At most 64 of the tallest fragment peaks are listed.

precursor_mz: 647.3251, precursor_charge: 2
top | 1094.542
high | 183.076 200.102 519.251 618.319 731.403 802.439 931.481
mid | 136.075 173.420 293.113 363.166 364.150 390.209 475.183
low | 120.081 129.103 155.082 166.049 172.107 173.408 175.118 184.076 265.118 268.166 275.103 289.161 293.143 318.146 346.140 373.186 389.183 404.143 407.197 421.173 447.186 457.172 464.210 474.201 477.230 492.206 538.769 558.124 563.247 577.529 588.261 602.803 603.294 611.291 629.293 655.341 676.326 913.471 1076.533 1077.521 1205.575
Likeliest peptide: AQYEALVETNR - 0.99
Molecular formula: C55H88N16O20 | Precursor mass error: -0.3 ppm | Matched intensity: 90% | Bonds covered: 9 of 10 | Precursor neutral mass: 1292.636 Da | Residues the ladder does not order: A1-Q2
Fragment assignments:
y9	1094.542
y7	802.439
b2	200.102
y8	931.481
y5	618.319
y6	731.403
b2-NH3	183.076
y4	519.251
y3	390.209
internal-YE	293.113
b3	363.166
internal-YEA	364.150
b4-NH3	475.183
imm Y	136.075
internal-YE-CO	265.118
y8-H2O	913.471
b5	563.247
y10-H2O(2+)	602.803
y1	175.118
b4	492.206
y9-NH3	1077.521
b6	676.326
a2	172.107
y10-NH3	1205.575
y2	289.161
y10-NH3(2+)	603.294
y3-NH3	373.186
b4-H2O	474.201
b3-NH3	346.140
y9-H2O	1076.533
internal-QYE	421.173
internal-YEAL	477.230
internal-YE-H2O	275.103
y9-H2O(2+)	538.769
a4	464.210

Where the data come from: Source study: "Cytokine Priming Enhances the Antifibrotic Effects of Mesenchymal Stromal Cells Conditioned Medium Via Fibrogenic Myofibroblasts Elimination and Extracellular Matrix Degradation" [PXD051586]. The sample was obtained from Homo sapiens. The proteins had been digested by trypsin. The mass spectrometer was Orbitrap Fusion.